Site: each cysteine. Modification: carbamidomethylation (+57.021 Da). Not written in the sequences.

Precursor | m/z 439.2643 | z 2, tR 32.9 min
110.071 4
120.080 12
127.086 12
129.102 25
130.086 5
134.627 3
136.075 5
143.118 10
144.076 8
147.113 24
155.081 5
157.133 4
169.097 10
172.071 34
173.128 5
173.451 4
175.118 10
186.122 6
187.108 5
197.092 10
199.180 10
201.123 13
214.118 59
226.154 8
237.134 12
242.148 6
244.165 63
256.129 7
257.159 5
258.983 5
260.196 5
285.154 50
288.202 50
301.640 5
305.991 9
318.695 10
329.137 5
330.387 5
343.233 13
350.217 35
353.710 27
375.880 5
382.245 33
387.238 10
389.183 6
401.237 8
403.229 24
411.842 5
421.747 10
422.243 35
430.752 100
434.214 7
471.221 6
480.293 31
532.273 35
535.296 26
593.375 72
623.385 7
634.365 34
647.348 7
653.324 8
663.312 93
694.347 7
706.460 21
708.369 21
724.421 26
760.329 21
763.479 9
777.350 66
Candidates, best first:
- NGLIHVPK [0.99]
Elemental formula: C40H68N12O10 | Precursor mass error: -4.7 ppm
Fragment ions: {"y(1)+": 147.113, "y(2)+": 244.165, "y(3)+": 343.233, "y(4)+": 480.293, "y(5)+": 593.375, "y(6)+": 706.460, "y(7)+": 763.479, "y(7)++": 382.245, "b(2)+": 172.071, "b(3)+": 285.154, "b(5)+": 535.296, "b(6)+": 634.365, "y(1)-H2O+": 129.102, "y(1)-NH3+": 130.086, "y(2)-H2O+": 226.154, "a(2)+": 144.076, "a(3)+": 257.159, "precursor-NH3++": 430.752, "internal IHV": 350.217, "imm(H)": 110.071}

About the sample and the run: In terms of species, the sample is from Homo sapiens. Proteolysis was carried out with trypsin. Peptides were fragmented with HCD.